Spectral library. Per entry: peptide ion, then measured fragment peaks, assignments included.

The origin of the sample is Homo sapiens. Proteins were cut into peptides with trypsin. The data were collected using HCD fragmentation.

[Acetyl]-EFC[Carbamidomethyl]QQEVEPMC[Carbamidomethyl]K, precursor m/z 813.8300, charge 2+
120.081 → 17 immonium F
126.055 → 4
129.103 → 24 y1-H2O
130.087 → 9 y1-NH3
133.043 → 18 immonium C(cam)
136.076 → 14
144.066 → 4 a1
147.113 → 16 y1
156.077 → 4
173.129 → 4
175.120 → 13
178.065 → 4
200.140 → 5
201.124 → 8
215.139 → 13
221.129 → 4
228.135 → 4
229.098 → 4
239.116 → 4
240.098 → 5 internal QE-H2O
241.082 → 3
242.151 → 8
243.136 → 9
249.161 → 4
255.113 → 20
258.108 → 6 internal QE
273.125 → 14
283.107 → 24
289.097 → 11 internal C[Carbamidomethyl]Q
291.134 → 20 a2
292.132 → 4
301.120 → 11 b2-H2O
302.694 → 5
307.143 → 31 y2
319.131 → 9 b2
357.177 → 4 internal QEV
369.141 → 4
389.133 → 9 internal PMC[Carbamidomethyl]
405.214 → 20
438.187 → 12 y3
443.141 → 4
468.214 → 4
479.162 → 5 b3
504.280 → 4
517.227 → 5 y4-H2O
535.237 → 100 y4
553.348 → 10
555.274 → 3
646.266 → 18 y5-H2O
664.273 → 16 y5
735.281 → 4 b5
763.352 → 19 y6
795.403 → 4
796.431 → 10
864.323 → 4 b6
874.379 → 4 y7-H2O
892.391 → 18 y7
1003.428 → 12 y8-NH3
1020.447 → 13 y8
1099.560 → 4
1131.494 → 5 y9-NH3
1132.502 → 5 y9-NH3 iso1
1308.544 → 9 y10
1381.697 → 4
How sure: secure

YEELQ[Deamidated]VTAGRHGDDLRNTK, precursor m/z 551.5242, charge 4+
102.055 → 14 immonium E
110.072 → 4 immonium H
119.050 → 5
120.081 → 4
129.102 → 10 y1-H2O
130.086 → 5 y1-NH3
136.076 → 100 immonium Y
143.118 → 6
147.044 → 4
147.113 → 6 y1
173.129 → 4 internal VT-CO
175.119 → 5
183.113 → 5 internal VT-H2O
197.129 → 7
201.124 → 10 internal VT
202.086 → 6
211.125 → 6
213.087 → 3
215.139 → 23 internal EL-CO
225.124 → 8 internal EL-H2O
231.098 → 4 internal EE-CO
243.134 → 15 internal EL
259.092 → 9 internal EE
265.119 → 48 a2
284.124 → 6
293.113 → 24 b2
316.198 → 17 y5^2
354.166 → 10 internal EEL-H2O
372.177 → 6 internal EEL
422.156 → 7 b3
480.916 → 4 y13^3
481.251 → 6 y13^3 iso1
485.287 → 4 internal LRNT
498.292 → 4
503.294 → 3
507.270 → 26
513.939 → 5 y14^3
519.235 → 4
556.955 → 4 y15^3
594.647 → 7 y16^3
606.300 → 4
631.389 → 21 y5
631.658 → 9
634.827 → 11 y11^2
656.820 → 11
661.832 → 3 y12-NH3^2
670.345 → 25 y12^2
674.346 → 6
695.321 → 4
706.355 → 7
711.863 → 7 y13-H2O^2
712.361 → 11 y13-NH3^2
720.869 → 66 y13^2
746.414 → 8 y6
761.401 → 5 y14-H2O^2
761.893 → 7 y14-NH3^2
770.403 → 45 y14^2
810.346 → 9
825.922 → 7 y15-H2O^2
826.417 → 9 y15-NH3^2
834.924 → 42 y15^2
891.465 → 11 y16^2
909.421 → 6
1038.451 → 5
How sure: secure

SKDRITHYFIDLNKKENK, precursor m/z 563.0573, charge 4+
110.072 → 22 immonium H
120.081 → 21 immonium F
129.102 → 100 y1-H2O
130.086 → 16 y1-NH3
136.076 → 33 immonium Y
147.113 → 16 y1
173.129 → 9
201.124 → 10
209.092 → 10
226.119 → 32
233.165 → 18
243.145 → 10 y2-H2O
244.130 → 9 internal KD
261.156 → 34 y2
283.144 → 35 internal YF-CO
301.130 → 12 internal HY
311.139 → 19 internal YF
331.161 → 9 b3
372.185 → 17 y3-H2O
376.184 → 12 internal FID
390.197 → 15 y3
396.728 → 10
405.733 → 53
410.725 → 16 b7-H2O^2
419.731 → 59 b7^2
428.257 → 15 y7-H2O^2
428.749 → 17 y7-NH3^2
437.261 → 36 y7^2
478.256 → 8
478.753 → 9
487.264 → 56 b4
496.240 → 24
500.284 → 12 y4-H2O
501.263 → 52 b8^2
518.294 → 29 y4
542.308 → 8 y9-H2O^2
551.316 → 11 y9^2
554.294 → 12
554.550 → 8
558.557 → 13 precursor-H2O^4
558.803 → 21 precursor-NH3^4
559.053 → 25 precursor-NH3^4 iso1
560.800 → 23
574.796 → 48 b9^2
615.843 → 8 y10-H2O^2
617.343 → 9
623.326 → 12
624.852 → 21 y10^2
631.335 → 13 b10^2
646.390 → 14 y5
664.283 → 23
683.384 → 18 b6-H2O
688.852 → 59 b11^2
701.393 → 8 b6
706.378 → 12 y11^2
743.407 → 9 y6-NH3
745.400 → 12 b12^2
760.434 → 9 y6
794.422 → 8
838.454 → 26 b7
909.439 → 13
971.521 → 10 y8-NH3
988.536 → 12 y8
996.462 → 10
How sure: secure

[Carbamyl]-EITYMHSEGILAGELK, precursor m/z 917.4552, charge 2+
129.102 → 60 y1-H2O
129.651 → 6
130.086 → 31 y1-NH3
136.075 → 38 immonium Y
138.055 → 7
145.060 → 11 a1
147.112 → 32 y1
155.081 → 9
157.097 → 6
173.056 → 70 b1
175.119 → 52
197.128 → 6 internal IT-H2O
215.138 → 10 internal IT
225.097 → 6 internal HS
226.283 → 5
233.164 → 7
233.827 → 8
258.107 → 9 internal AGE
260.196 → 39 y2
265.118 → 7 internal TY
269.105 → 6 internal MH
270.109 → 7
286.139 → 33 b2
326.170 → 8
338.385 → 5
341.183 → 7
369.176 → 100 b3-H2O
371.190 → 8 internal LAGE
387.186 → 26 b3
446.258 → 24 y4
454.220 → 6
496.257 → 8
517.298 → 11 y5
532.238 → 53 b4-H2O
568.308 → 8 y11-H2O^2
577.820 → 8
611.314 → 7
628.340 → 32
630.381 → 22 y6
637.338 → 6
791.389 → 8
800.483 → 13 y8
818.352 → 7 b6
821.380 → 8
894.427 → 11
896.438 → 8
919.417 → 7
929.522 → 9 y9
1016.563 → 36 y10
1074.425 → 8
1091.450 → 11 b9
1153.618 → 31 y11
1204.533 → 8 b10
1206.513 → 8
1296.760 → 7
How sure: secure